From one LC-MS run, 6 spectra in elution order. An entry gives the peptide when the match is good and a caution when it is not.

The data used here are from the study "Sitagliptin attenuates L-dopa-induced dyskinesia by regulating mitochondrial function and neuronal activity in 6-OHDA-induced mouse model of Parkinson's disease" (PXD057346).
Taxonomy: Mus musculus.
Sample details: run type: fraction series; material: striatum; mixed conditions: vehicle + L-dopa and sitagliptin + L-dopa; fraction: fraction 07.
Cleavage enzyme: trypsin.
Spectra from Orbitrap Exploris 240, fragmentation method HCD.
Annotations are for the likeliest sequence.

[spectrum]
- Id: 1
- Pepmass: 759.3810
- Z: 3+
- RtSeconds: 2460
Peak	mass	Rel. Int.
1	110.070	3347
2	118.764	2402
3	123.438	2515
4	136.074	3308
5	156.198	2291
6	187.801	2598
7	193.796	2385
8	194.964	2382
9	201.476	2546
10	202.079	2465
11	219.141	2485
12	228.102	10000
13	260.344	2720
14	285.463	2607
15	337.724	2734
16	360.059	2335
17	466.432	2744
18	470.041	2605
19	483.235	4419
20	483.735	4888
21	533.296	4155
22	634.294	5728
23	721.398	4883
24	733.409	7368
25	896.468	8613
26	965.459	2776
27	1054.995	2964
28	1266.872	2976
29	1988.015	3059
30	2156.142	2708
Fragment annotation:
y5	533.296
y7	733.409
y8	896.468
b2	202.079
b6	721.398
b8	965.459
b8^2+	483.235
b12^2+	634.294
immonium H	110.070
immonium Y	136.074
b8^2+ M+1	483.735
Best candidate: SNIRIHEDSTGGIYTVGVTTR
Assignment confidence: high
Not ruled out: none found

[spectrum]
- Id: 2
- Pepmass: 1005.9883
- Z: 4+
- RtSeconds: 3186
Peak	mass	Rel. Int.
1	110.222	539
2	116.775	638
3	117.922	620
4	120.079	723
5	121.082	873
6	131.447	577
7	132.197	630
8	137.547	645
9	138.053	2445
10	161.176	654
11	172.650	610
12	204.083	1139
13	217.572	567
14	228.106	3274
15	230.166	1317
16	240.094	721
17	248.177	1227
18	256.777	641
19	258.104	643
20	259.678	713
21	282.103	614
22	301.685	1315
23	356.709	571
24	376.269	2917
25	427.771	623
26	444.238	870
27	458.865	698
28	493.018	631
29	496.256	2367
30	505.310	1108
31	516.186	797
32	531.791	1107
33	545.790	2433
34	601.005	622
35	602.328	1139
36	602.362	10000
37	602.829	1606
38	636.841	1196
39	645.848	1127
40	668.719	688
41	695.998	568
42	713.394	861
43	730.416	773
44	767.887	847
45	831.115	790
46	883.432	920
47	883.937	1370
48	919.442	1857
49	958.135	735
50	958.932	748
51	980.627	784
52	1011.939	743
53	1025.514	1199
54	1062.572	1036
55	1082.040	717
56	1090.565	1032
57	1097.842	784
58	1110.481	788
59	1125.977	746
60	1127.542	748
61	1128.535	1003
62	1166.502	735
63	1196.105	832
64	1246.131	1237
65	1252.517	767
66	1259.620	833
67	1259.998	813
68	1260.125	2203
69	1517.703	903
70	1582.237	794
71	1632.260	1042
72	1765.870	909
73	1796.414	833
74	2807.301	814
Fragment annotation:
y1	376.269
y2	505.310
y3	602.362
y3^2+	301.685
y4	730.416
b8^2+	496.256
b9	1090.565
b9^2+	545.790
b10^2+	602.328
b11^2+	645.848
b16	1765.870
b16^2+	883.432
b18^2+	1025.514
b22^2+	1259.620
y4-17	713.394
y4-18^2+	356.709
b11-18^2+	636.841
a9	1062.572
internal PSSED	516.186
cleaved tag	230.166
b10^2+ M+1	602.829
b16^2+ M+1	883.937
b22^2+ M+1	1260.125
Best candidate: [TMT6plex]-VRSGSGMSVISSSSVDQRLPEEPSSEDEQQPEK[TMT6plex] with an M+1 precursor
Assignment confidence: moderate
Not ruled out: [TMT6plex]-VRSGSGMSVISSSSVDQRLPEEPSSEDEQ[Deamidated]QPEK[TMT6plex], very low

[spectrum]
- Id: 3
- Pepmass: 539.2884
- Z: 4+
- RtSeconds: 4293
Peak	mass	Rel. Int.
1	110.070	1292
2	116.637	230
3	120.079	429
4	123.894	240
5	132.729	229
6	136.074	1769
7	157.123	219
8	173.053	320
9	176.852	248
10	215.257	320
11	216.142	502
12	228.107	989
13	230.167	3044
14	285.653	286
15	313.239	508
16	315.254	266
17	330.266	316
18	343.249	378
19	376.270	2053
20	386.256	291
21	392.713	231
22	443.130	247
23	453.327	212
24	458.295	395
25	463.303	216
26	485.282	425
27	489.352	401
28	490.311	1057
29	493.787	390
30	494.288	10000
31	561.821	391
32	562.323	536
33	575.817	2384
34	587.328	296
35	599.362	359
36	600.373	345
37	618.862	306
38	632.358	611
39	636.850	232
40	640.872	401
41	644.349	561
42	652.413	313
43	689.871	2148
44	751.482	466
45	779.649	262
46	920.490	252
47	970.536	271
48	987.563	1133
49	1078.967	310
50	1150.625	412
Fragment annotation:
y1	376.270
y2	490.311
b1	343.249
b6	987.563
b6^2+	494.288
b7	1150.625
b7^2+	575.817
b8^2+	632.358
b9^2+	689.871
y3-17	587.328
y4-17	644.349
b6-17	970.536
b6-18^2+	485.282
a1	315.254
internal N[Deamidated]G	173.053
immonium Y	136.074
cleaved tag	230.167
Best candidate: [TMT6plex]-LRPIYDYLDN[Deamidated]GNNK[TMT6plex]
Assignment confidence: high
Not ruled out: none found

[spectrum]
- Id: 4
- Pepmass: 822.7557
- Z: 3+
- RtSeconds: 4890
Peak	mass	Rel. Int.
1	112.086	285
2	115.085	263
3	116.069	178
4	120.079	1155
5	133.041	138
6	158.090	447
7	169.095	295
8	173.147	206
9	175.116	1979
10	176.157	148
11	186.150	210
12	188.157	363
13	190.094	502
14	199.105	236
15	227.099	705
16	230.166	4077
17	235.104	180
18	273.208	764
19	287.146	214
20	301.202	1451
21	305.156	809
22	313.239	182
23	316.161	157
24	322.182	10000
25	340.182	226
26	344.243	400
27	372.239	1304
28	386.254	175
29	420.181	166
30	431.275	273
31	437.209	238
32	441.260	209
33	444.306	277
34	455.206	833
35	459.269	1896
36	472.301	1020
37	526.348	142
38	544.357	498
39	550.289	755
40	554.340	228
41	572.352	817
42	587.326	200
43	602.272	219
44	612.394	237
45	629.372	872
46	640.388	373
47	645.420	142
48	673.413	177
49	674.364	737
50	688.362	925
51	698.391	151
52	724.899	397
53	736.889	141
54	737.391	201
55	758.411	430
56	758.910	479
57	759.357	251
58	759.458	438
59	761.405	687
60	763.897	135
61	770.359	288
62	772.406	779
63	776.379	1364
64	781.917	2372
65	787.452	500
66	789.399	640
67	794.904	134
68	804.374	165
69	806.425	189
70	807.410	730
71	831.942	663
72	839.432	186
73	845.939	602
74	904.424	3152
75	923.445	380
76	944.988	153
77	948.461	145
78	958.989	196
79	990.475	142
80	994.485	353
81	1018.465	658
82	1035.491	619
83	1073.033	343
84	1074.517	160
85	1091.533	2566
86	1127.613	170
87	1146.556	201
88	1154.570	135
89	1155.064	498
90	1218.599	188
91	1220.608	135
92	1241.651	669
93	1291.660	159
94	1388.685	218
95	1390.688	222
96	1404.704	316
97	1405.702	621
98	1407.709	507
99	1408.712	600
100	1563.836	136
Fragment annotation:
y1	175.116
y2	322.182
y3	437.209
y4	550.289
y6	776.379
y7	923.445
y8	994.485
y9	1091.533
y10^2+	724.899
y11^2+	781.917
y12^2+	839.432
b1	301.202
b2	372.239
b3	459.269
b4	572.352
b5	629.372
b6	789.399
b7	904.424
b8	1018.465
b9^2+	688.362
b10^2+	736.889
b11^2+	772.406
b12^2+	845.939
b14^2+	958.989
b16^2+	1073.033
y1-17	158.090
y2-17	305.156
y3-17	420.181
y6-17	759.357
y9-17	1074.517
b3-18	441.260
b4-18	554.340
b11-17^2+	763.897
a1	273.208
a2	344.243
a3	431.275
a4	544.357
a6	761.405
a8	990.475
internal PA	169.095
internal PE-28	199.105
internal PE	227.099
internal PAF	316.161
internal PEL	340.182
internal NK[TMT6plex]-28	444.306
internal PELD	455.206
internal NK[TMT6plex]	472.301
internal K[TMT6plex]PA	526.348
internal N[Deamidated]NK[TMT6plex]	587.326
internal PELDF	602.272
internal NK[TMT6plex]PA	640.388
internal K[TMT6plex]PAF	673.413
immonium R-17	112.086
immonium F	120.079
immonium C(cam)	133.041
cleaved tag	230.166
b10^2+ M+1	737.391
Best candidate: [TMT6plex]-AASLGC[Carbamidomethyl]N[Deamidated]NK[TMT6plex]PAFPELDFR
Assignment confidence: very high
Not ruled out: none found

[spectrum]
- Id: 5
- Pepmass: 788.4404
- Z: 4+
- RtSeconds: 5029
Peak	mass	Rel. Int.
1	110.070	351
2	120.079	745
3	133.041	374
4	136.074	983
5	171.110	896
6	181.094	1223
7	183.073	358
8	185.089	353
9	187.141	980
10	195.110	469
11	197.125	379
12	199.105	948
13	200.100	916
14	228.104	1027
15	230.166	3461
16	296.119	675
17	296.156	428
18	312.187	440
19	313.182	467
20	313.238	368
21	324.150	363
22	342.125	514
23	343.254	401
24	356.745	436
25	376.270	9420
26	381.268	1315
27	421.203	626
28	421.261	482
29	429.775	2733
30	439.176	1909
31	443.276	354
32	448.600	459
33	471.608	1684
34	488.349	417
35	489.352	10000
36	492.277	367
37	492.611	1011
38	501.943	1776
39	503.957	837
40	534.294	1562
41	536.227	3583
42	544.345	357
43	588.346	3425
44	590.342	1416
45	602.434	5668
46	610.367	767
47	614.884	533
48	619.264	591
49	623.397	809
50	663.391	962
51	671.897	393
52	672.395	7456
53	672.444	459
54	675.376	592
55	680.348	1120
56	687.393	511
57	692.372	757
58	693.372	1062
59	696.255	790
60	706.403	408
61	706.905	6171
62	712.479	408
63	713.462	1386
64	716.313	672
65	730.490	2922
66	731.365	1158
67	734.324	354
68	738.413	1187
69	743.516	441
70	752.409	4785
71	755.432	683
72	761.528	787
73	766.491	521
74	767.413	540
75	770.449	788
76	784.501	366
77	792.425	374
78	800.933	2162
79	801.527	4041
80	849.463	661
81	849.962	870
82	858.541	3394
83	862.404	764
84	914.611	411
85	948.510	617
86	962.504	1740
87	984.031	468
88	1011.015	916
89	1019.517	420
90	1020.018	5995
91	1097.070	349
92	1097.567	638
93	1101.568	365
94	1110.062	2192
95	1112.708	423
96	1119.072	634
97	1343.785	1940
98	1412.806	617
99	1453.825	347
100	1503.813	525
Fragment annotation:
y1	376.270
y2	489.352
y3	602.434
y4	730.490
y5	801.527
y6	914.611
y8	1112.708
y11	1453.825
b2	743.516
b3	858.541
b3^2+	429.775
b7^2+	614.884
b8	1343.785
b8^2+	672.395
b8^3+	448.600
b9	1503.813
b9^2+	752.409
b9^3+	501.943
b10^2+	800.933
b10^3+	534.294
b11^2+	849.463
b13^2+	962.504
b14^2+	1020.018
b14^3+	680.348
b16^2+	1119.072
y4-18	712.479
y4-17	713.462
y5-17	784.501
b3-17^2+	421.261
b8-18^2+	663.391
b10-17^2+	792.425
b14-18^2+	1011.015
b16-18^2+	1110.062
internal PT-28	171.110
internal PT-18	181.094
internal PP	195.110
internal PT	199.105
internal AQ	200.100
internal PTI	312.187
internal IAQ	313.182
internal PPE	324.150
internal PED	342.125
internal PPPE	421.203
internal PPED	439.176
internal PPPED	536.227
immonium C(cam)	133.041
cleaved tag	230.166
b11^2+ M+1	849.962
Best candidate: [TMT6plex]-K[TMT6plex]RN[Deamidated]GSLLDC[Carbamidomethyl]PPPEDPTIAQLLK[TMT6plex]
Assignment confidence: very high
Not ruled out: none found

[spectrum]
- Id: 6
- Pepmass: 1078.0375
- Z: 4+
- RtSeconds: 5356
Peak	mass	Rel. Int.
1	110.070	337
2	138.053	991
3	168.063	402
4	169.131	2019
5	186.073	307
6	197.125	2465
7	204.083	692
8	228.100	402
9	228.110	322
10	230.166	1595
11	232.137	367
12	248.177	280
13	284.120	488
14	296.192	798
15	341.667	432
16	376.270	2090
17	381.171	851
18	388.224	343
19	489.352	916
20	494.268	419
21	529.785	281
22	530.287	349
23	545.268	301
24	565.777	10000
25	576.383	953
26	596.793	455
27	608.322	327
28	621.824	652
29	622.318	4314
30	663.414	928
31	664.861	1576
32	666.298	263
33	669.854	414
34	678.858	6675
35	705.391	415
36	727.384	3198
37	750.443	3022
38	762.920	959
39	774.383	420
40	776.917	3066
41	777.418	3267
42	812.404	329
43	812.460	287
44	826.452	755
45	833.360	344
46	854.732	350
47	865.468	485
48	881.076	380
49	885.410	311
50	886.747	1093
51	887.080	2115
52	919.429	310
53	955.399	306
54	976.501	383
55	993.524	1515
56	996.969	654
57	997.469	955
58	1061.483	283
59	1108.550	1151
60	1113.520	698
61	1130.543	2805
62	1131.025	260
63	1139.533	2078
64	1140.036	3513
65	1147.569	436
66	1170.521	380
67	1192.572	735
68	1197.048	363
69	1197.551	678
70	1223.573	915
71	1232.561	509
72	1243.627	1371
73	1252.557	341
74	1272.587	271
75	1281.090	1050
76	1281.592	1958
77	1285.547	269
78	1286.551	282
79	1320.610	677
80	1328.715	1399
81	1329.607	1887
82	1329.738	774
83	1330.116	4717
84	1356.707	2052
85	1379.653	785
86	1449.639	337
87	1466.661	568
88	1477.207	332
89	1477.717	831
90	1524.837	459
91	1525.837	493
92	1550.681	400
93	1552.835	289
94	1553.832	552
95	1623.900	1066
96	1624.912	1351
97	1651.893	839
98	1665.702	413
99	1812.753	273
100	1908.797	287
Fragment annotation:
y1	376.270
y2	489.352
y3	576.383
y4	663.414
y5	750.443
y6	865.468
y7	993.524
y8	1108.550
y9	1223.573
y11	1466.661
y16^2+	996.969
y17^2+	1061.483
y19^2+	1139.533
y20^2+	1197.048
y21^2+	1232.561
y22^2+	1281.090
y23^2+	1329.607
y23^3+	886.747
y26^2+	1477.207
b5	774.383
b9	1130.543
b9^2+	565.777
b10	1243.627
b10^2+	622.318
b11	1356.707
b11^2+	678.858
b12^2+	727.384
b13	1552.835
b13^2+	776.917
b14	1651.893
b14^2+	826.452
y7-17	976.501
y11-17	1449.639
y19-17^2+	1131.025
y22-17^2+	1272.587
b7-17	885.410
b9-17	1113.520
b11-18^2+	669.854
a11	1328.715
a13	1524.837
a14	1623.900
internal PV-28	169.131
internal PV	197.125
internal PAN[Deamidated]	284.120
internal PVV	296.192
internal PPAN[Deamidated]	381.171
cleaved tag	230.166
b13^2+ M+1	777.418
y23^3+ M+1	887.080
y16^2+ M+1	997.469
y19^2+ M+1	1140.036
y20^2+ M+1	1197.551
y22^2+ M+1	1281.592
y23^2+ M+1	1330.116
y26^2+ M+1	1477.717
a13 M+1	1525.837
a14 M+1	1624.912
Best candidate: [TMT6plex]-EGSRDAGLDLLPVVPPAN[Deamidated]GVEGVRVDQDDDQDSSSLK[TMT6plex]
Assignment confidence: high
Not ruled out: none found